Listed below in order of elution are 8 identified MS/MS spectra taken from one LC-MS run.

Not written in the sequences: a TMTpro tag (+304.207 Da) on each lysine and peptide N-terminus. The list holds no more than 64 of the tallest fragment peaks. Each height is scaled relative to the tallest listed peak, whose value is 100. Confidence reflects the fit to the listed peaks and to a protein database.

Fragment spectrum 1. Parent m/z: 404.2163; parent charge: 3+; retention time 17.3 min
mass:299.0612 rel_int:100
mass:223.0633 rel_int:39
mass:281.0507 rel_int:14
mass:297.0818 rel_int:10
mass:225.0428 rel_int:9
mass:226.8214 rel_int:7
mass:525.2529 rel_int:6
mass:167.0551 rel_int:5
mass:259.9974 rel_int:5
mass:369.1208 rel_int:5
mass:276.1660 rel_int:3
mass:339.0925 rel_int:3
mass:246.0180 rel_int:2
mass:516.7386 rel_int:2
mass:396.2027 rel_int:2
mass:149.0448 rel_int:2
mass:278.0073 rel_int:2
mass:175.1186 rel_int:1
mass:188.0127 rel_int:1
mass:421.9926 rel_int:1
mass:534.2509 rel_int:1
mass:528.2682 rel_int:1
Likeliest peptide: DRTEETR (fairly confident)
Calculated monoisotopic mass: 1209.6274 Da
Matched intensity: 3%
Bond coverage: 4 of 6
Peak labels: y1 (175.12) | y2 (276.17) | y6^2 (396.20) | y4 (534.25)

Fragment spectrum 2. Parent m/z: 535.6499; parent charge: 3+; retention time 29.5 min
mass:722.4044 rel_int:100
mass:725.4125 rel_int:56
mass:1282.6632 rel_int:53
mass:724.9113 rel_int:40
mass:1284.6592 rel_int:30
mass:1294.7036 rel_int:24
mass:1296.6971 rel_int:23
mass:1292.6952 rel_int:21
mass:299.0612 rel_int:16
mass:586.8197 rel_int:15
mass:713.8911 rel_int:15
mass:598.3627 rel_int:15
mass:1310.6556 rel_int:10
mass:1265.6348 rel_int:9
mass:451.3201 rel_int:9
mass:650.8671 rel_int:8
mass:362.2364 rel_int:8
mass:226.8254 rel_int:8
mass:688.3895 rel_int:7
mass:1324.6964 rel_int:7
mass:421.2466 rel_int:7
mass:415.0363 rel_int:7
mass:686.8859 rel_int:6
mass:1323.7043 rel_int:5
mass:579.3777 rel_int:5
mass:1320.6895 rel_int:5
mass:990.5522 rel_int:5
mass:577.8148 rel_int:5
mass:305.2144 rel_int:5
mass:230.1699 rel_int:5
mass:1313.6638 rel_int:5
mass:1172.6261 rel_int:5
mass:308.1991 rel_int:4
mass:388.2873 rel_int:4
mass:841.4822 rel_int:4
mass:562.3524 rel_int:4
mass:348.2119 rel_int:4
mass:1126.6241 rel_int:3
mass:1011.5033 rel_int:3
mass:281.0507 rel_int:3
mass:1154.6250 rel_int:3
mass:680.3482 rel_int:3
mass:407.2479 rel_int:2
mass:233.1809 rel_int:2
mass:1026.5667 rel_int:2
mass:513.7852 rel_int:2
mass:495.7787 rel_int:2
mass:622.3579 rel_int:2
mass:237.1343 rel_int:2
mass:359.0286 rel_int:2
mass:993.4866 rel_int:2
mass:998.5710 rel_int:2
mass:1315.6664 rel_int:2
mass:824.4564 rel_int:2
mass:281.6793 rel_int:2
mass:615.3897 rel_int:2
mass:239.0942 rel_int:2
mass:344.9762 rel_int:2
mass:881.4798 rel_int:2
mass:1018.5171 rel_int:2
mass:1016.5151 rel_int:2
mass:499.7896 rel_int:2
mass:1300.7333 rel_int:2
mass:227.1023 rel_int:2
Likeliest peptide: GPRPEGQQK (fairly confident)
Calculated monoisotopic mass: 1603.9291 Da
Matched intensity: 16%
Bond coverage: 5 of 8
Peak labels: y2-17^2 (281.68) | intact tag (305.21) | b3^2 (308.20) | b4-17^2 (348.21) | b1 (362.24) | b5^2 (421.25) | y1 (451.32) | y6^2 (495.78) | b7^2 (513.79) | y2-17 (562.35) | b8^2 (577.81) | y2 (579.38) | b3-17 (598.36) | b3 (615.39) | y8^2 (622.36) | b5-17 (824.46) | b5 (841.48) | b6-17 (881.48) | y6 (990.55) | a7 (998.57) | b7 (1026.57) | a8 (1126.62) | b8 (1154.63)

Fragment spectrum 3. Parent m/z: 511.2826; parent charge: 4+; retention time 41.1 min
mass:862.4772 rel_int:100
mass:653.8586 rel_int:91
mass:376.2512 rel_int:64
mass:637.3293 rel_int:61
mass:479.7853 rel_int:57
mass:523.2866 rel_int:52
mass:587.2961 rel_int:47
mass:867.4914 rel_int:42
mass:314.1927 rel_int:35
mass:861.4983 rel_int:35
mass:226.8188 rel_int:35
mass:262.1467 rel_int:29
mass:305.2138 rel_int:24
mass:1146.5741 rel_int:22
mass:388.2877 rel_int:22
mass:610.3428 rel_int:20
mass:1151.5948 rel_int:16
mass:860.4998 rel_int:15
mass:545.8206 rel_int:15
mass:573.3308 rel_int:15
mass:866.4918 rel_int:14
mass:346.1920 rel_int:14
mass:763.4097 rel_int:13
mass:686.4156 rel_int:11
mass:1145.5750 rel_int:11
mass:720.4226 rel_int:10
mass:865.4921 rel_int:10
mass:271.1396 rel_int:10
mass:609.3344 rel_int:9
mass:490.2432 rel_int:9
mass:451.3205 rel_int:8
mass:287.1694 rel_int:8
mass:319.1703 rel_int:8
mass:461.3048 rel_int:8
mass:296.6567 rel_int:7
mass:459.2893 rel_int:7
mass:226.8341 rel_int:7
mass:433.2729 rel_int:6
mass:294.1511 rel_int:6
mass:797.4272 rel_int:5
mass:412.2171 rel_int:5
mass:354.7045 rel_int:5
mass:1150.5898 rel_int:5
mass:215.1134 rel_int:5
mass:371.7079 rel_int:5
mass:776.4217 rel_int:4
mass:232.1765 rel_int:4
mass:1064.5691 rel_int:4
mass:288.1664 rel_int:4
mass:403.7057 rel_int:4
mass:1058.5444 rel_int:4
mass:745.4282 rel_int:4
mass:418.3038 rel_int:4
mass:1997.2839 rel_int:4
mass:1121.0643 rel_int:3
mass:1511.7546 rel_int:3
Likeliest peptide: AM[Oxidation]NVSEAKPM[Oxidation]APR (fairly confident); or AM[Oxidation]NVSEAKPMAP[Oxidation]R (doubtful)
Calculated monoisotopic mass: 2041.0946 Da
Matched intensity: 41%
Bond coverage: 8 of 12
Peak labels, taking the likeliest candidate: y5^2 (294.15) | intact tag (305.21) | b1 (376.25) | b2-64 (459.29) | y4 (490.24) | b2 (523.29) | y7^2 (545.82) | b3-64 (573.33) | y5 (587.30) | a3 (609.33) | y8^2 (610.34) | b3 (637.33) | y9^2 (653.86) | int SEAK (720.42)

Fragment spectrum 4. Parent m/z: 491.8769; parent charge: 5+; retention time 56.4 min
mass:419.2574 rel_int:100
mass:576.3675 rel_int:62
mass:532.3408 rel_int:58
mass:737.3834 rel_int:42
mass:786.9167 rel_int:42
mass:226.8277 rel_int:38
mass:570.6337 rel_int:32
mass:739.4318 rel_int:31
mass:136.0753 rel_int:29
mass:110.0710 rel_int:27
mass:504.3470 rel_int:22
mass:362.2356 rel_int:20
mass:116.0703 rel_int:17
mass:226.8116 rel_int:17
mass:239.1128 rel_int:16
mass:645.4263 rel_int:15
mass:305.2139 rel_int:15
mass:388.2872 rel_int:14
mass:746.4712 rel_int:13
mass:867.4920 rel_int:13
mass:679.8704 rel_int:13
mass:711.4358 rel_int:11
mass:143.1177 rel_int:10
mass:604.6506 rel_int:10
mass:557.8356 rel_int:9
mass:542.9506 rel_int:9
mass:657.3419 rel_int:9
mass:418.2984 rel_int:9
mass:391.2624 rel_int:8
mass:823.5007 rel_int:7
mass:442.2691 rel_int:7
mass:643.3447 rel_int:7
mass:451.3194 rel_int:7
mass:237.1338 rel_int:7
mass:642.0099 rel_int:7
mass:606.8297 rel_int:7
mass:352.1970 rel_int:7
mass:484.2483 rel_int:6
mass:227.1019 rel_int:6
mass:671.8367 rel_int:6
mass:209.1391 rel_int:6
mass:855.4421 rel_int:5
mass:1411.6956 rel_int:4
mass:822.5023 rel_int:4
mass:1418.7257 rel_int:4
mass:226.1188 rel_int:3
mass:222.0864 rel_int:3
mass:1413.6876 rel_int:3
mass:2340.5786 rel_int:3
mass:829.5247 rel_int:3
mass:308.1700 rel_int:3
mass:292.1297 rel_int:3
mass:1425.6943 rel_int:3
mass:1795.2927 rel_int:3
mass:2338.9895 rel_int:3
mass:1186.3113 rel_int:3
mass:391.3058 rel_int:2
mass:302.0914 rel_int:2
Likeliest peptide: GGILTHVDDEERHKAGI (confident)
Calculated monoisotopic mass: 2454.3476 Da
Matched intensity: 58%
Bond coverage: 11 of 16
Peak labels: imm H (110.07) | int HV-28 (209.14) | int HV (237.13) | int TH (239.11) | intact tag (305.21) | int LTH (352.20) | b1 (362.24) | a2 (391.26) | b2 (419.26) | b6^2 (442.27) | a3 (504.35) | b3 (532.34) | b12^3 (542.95) | y7^2 (557.84) | y12^3 (570.63) | b9^2 (606.83) | y14^3 (642.01) | b4 (645.43) | y9^2 (679.87) | y10^2 (737.38) | b5 (746.47) | y11^2 (786.92) | y5 (829.52) | y12^2 (855.44)

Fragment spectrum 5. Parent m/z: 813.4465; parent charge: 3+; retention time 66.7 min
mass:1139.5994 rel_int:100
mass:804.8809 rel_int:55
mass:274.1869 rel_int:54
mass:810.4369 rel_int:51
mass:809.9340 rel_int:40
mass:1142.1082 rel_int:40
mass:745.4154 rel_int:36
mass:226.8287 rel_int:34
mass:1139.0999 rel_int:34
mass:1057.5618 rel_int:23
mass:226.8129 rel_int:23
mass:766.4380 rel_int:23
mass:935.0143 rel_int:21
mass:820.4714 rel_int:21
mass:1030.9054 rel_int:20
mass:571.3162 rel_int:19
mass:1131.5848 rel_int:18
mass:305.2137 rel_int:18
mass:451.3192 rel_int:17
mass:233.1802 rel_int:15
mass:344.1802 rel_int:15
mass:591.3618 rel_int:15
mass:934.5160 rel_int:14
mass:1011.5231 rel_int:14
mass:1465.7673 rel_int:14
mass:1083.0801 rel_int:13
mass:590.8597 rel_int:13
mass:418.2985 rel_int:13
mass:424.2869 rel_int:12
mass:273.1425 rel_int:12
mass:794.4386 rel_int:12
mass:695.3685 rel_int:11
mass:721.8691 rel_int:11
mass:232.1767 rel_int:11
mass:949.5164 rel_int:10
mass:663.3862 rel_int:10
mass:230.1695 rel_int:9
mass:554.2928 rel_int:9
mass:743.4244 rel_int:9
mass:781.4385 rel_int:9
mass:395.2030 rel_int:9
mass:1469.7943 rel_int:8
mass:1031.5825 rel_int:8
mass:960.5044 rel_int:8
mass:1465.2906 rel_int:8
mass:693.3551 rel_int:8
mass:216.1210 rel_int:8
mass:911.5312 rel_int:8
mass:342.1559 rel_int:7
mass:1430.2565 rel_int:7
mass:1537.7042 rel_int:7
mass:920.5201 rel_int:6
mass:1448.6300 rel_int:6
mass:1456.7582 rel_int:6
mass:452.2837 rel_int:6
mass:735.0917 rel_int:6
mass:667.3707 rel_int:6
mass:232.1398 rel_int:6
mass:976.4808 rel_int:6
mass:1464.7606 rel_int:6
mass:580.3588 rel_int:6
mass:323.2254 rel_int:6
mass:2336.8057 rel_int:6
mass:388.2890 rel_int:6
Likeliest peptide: LTSVDEHGDRLNIIPAEVR (fairly confident)
Calculated monoisotopic mass: 2437.3250 Da
Matched intensity: 35%
Bond coverage: 8 of 18
Peak labels: y2 (274.19) | intact tag (305.21) | b1 (418.30) | y5-17 (554.29) | y5 (571.32) | y10^2 (590.86) | y10^2 M+1 (591.36) | y6-17 (667.37) | y13^2 (745.42) | y14^2 (809.93) | y14^2 M+1 (810.44) | b5 (820.47) | y8 (911.53) | b14^2 (934.52) | b14^2 M+1 (935.01) | b6 (949.52) | y17^2 (960.50) | b17^2 (1083.08)

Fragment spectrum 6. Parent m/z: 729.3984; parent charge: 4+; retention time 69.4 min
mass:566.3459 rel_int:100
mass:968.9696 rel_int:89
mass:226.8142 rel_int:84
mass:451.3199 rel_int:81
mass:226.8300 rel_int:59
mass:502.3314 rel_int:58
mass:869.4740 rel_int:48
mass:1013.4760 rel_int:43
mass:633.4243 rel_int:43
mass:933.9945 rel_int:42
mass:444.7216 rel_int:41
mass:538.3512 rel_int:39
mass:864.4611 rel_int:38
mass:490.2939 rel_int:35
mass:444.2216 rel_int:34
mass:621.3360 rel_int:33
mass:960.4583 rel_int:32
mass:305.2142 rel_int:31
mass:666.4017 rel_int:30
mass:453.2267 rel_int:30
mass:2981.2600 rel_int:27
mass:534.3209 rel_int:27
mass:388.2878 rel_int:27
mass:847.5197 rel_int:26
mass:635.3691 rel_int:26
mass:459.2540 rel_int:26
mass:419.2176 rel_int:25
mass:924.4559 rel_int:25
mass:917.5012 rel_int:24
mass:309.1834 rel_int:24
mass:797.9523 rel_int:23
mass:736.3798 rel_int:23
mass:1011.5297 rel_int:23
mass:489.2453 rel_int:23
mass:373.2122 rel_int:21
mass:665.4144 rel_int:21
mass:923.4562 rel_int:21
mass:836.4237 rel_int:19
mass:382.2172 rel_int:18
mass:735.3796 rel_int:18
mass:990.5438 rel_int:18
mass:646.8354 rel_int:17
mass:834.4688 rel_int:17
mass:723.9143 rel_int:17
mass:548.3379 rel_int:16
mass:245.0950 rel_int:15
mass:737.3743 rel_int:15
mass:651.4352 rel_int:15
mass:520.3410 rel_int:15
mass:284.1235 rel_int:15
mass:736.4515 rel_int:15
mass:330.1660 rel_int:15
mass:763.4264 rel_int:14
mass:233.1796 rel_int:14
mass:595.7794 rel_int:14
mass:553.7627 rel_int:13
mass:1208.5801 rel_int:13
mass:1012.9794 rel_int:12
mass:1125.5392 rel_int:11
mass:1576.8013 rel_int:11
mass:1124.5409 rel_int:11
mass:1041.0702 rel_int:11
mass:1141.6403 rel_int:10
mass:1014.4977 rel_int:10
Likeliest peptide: TGATQATIEGSFDISARPDIQK (confident)
Calculated monoisotopic mass: 2913.5693 Da
Matched intensity: 27%
Bond coverage: 11 of 21
Peak labels: intact tag (305.21) | y1 (451.32) | b3 (534.32) | y7^2 (566.35) | b4 (635.37) | y9^2 (666.40) | y10^2 (723.91) | b5 (763.43) | b6 (834.47) | y13^2 (869.47) | b7-18 (917.50) | y14^2 (933.99) | y15^2 (990.54) | y16^2 (1041.07)

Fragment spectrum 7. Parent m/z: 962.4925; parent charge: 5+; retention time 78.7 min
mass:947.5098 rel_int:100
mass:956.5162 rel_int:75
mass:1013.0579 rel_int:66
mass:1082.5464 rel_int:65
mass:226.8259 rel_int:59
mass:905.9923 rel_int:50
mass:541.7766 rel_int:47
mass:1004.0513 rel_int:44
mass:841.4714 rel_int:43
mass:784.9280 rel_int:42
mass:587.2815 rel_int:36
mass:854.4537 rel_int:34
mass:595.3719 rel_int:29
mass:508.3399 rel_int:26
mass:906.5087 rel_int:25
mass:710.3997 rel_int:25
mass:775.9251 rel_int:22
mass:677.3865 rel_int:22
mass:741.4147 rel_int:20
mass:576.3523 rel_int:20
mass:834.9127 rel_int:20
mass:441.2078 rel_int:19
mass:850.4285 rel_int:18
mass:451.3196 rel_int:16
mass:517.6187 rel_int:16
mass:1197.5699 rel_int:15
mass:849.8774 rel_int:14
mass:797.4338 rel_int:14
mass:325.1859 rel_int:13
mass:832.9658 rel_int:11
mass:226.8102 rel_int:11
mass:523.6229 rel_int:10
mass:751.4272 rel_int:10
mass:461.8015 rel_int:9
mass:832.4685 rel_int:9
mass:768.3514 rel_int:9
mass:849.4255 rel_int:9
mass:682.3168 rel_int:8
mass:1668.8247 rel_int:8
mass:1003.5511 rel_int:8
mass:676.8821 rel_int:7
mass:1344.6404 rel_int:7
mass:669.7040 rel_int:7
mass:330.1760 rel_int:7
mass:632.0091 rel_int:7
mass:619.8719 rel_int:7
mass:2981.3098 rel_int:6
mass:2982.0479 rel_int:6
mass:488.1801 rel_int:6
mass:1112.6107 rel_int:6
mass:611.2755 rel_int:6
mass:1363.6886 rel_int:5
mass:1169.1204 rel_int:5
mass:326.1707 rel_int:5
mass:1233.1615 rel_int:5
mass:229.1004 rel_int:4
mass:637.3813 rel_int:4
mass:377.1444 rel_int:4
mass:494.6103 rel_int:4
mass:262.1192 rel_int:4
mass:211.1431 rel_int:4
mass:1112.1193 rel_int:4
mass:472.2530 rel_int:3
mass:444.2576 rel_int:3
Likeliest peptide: GKQTQSDQSIETLPTGGQSTAIDSTPLNFDPMGSDSGK (confident)
Calculated monoisotopic mass: 4807.4280 Da
Matched intensity: 78%
Bond coverage: 23 of 37
Peak labels: int LP (211.14) | int PM (229.10) | int NF (262.12) | int PLN (325.19) | int NFD (377.14) | int PTGGQ (441.21) | y1 (451.32) | b3^2 (461.80) | int PLNF (472.25) | int PMGSD (488.18) | y2 (508.34) | y8^2 (541.78) | b5^2 (576.35) | int PLNFD (587.28) | y3 (595.37) | b6^2 (619.87) | b7^2 (677.39) | y4 (710.40) | b8^2 (741.41) | b9-18^2 (775.93) | b9^2 (784.93) | y5 (797.43) | b10-18^2 (832.47) | b10-17^2 (832.97) | y13^2 (834.91) | b10^2 (841.47) | y6 (854.45) | b11^2 (905.99) | b12-18^2 (947.51) | b12^2 (956.52) | b13-18^2 (1004.05) | b13^2 (1013.06) | y8 (1082.55) | b15^2 (1112.12) | b17^2 (1169.12) | y9 (1197.57) | b18^2 (1233.16) | y10 (1344.64) | y13 (1668.82)

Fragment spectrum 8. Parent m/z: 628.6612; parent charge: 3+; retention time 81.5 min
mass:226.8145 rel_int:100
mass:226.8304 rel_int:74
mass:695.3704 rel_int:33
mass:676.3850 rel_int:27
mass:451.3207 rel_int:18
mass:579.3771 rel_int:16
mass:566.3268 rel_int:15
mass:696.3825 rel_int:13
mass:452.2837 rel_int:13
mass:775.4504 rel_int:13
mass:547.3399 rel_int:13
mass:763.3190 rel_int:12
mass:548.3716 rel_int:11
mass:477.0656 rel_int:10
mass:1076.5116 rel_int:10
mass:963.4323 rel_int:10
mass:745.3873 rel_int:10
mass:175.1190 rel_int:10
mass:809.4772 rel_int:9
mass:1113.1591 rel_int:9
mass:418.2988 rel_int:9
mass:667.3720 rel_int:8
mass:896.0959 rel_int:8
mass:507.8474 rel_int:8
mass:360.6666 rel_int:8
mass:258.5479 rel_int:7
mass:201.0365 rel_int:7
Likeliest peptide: FNEILSLETNEDR (confident)
Calculated monoisotopic mass: 1882.9597 Da
Matched intensity: 23%
Bond coverage: 7 of 12
Peak labels: y1 (175.12) | b1 (452.28) | b2 (566.33) | a3 (667.37) | b3 (695.37) | y6 (763.32) | y8 (963.43) | y9 (1076.51)

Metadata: Source organism: Bdellovibrio bacteriovorus HD100. Conditions of this sample: strain: HD100 and K-12 MG1655; material: cell pellet; genotype: wild type; medium: Ca/HEPES buffer. Enzyme used for proteolysis: trypsin. Source instrument: Orbitrap Fusion Lumos.